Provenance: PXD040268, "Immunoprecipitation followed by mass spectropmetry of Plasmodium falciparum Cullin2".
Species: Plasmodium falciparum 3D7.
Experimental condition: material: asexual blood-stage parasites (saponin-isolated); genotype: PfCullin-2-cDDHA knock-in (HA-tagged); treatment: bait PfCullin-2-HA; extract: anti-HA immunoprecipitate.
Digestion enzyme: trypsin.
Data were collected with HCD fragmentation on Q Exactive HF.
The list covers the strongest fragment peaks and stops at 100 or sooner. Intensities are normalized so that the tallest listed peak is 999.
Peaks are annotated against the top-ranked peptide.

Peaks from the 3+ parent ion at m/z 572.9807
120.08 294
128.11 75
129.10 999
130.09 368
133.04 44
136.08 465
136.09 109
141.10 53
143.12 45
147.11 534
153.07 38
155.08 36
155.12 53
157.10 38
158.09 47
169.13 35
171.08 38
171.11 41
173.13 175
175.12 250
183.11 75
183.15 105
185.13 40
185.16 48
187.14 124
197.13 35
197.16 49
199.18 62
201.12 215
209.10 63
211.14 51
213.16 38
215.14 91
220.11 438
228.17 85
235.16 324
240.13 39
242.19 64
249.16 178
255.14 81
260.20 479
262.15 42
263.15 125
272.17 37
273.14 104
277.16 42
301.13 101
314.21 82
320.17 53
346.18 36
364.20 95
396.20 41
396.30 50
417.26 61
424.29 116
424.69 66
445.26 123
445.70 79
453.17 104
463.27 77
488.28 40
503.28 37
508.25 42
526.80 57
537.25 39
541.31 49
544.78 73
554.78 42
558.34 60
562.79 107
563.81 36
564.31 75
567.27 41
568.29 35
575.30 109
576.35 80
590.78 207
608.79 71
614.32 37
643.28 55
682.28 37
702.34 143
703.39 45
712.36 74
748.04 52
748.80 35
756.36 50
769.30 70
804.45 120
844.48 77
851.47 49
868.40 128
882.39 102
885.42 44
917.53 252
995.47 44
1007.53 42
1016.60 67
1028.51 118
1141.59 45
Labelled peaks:
y1: 147.11
y2: 260.20
y5: 575.30
y6: 712.36
y9: 1028.51
y10: 1141.59
b2: 263.15
b3: 364.20
b4: 463.27
b5: 576.35
b9^2+: 503.28
y1-H2O: 129.10
y1-NH3: 130.09
y2-H2O: 242.19
b3-H2O: 346.18
b4-H2O: 445.26
b5-H2O: 558.34
a2: 235.16
int. TVL: 314.21
int. HAED: 453.17
Candidates:
1) [Delta:H(2)C(2)]-VHTVLISTQHAEDIK - 0.90
PTMs: an acetaldehyde adduct on the N-terminus
Calculated monoisotopic mass: 1715.9206 Da
Error: -0.2 ppm
Share of listed intensity explained: 37%
Bonds covered: 9 of 14
From protein: S-adenosylmethionine synthase (PF3D7_0922200, Q7K6A4)
Neutral mass: 1715.920 Da
Order taken from the database: V1-H2, S7-Q9, A11-D13